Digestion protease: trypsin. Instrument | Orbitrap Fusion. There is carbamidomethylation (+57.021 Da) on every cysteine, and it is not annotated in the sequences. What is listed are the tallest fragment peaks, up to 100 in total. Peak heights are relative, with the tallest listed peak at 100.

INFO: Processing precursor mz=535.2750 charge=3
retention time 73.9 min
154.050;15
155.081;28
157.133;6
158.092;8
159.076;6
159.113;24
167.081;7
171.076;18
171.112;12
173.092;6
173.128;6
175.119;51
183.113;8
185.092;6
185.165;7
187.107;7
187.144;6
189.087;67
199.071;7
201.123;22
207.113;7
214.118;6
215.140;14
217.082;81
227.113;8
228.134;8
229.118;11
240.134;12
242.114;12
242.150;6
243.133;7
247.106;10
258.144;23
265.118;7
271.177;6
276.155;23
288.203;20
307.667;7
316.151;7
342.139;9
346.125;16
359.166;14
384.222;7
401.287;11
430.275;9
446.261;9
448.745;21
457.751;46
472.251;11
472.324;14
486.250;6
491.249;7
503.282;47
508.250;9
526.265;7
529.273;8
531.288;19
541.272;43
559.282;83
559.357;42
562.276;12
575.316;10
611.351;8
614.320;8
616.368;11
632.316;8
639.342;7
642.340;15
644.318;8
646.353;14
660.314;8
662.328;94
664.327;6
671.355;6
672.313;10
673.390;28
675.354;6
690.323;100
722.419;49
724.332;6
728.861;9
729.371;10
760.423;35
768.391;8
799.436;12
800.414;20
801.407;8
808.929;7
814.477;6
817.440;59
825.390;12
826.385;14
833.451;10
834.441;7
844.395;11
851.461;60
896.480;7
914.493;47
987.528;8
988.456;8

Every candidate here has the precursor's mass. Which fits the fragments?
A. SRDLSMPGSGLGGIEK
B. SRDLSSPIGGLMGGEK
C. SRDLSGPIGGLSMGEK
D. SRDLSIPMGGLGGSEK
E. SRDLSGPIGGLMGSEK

A, SRDLSMPGSGLGGIEK. Tally of matched b and y ions: 15 for A, 4 for B, 5 for C, 4 for D and 5 for E.

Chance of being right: 99%
Annotation: {"b6": 690.323, "a6": 662.328, "b5": 559.282, "y9": 817.440, "y5": 503.282, "y10": 914.493, "y10++": 457.751, "b5-H2O": 541.272, "y8": 760.423, "y7": 673.390, "y2-H2O": 258.144, "y2": 276.155, "y10-H2O++": 448.745, "y9-NH3": 800.414, "a5": 531.288, "b3": 359.166, "b8-H2O": 826.385, "y9-H2O": 799.436, "int. PGS": 242.114, "y6": 616.368, "b4": 472.251, "b8": 844.395, "b6-H2O": 672.313, "b3-NH3": 342.139, "y4": 446.261, "int. GLG": 228.134, "b10": 988.456, "b2-NH3": 227.113, "y13-H2O++": 614.320, "parent-H2O+++": 529.273, "int. DLS": 316.151, "y10-H2O": 896.480}